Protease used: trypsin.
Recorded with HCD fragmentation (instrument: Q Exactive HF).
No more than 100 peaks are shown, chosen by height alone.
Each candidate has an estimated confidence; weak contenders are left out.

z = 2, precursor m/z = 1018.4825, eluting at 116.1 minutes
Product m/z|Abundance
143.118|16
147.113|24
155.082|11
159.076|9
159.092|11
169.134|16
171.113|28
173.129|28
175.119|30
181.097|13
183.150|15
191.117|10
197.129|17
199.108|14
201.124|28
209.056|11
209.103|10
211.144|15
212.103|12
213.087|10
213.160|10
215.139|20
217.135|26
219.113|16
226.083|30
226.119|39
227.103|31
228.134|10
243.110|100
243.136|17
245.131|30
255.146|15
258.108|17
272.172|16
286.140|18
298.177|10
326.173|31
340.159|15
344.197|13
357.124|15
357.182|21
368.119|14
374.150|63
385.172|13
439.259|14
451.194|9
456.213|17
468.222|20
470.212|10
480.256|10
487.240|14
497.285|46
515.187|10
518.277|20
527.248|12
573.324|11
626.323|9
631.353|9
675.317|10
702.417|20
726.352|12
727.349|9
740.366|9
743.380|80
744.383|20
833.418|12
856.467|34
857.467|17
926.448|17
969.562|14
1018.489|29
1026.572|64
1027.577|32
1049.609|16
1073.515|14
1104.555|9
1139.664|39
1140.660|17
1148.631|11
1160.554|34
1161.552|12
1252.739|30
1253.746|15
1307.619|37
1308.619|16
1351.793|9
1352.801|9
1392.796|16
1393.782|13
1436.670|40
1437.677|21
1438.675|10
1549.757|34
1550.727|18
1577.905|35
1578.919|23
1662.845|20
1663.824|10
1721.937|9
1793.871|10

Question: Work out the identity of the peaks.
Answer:
imm(W)	159.092
y1	175.119
b2-NH3	226.083
b2	243.110
y2-NH3	255.146
y2	272.172
b3-NH3	357.124
b3	374.150
b4-NH3	470.212
y4-NH3	480.256
b4	487.240
y4	497.285
y5	626.323
y6	740.366
y7	926.448
precursor(2+)	1018.489
y8	1073.515
y9	1160.554
y9 isotope	1161.552
y10	1307.619
y10 isotope	1308.619
y11	1436.670
y11 isotope	1437.677
y12	1549.757
y13	1662.845
y14	1793.871

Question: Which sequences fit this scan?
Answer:
  NQMLLEFSFWNEPQPR, probability 99%
Likely co-fragmented peptide: VADALTQAVAHMDDLPTAMSALSDLHAYK, 3+, precursor 1019.17. Ions: y1 147.113, b2 171.113, b3 286.140, y4 518.277, y7 833.418, b14 1438.675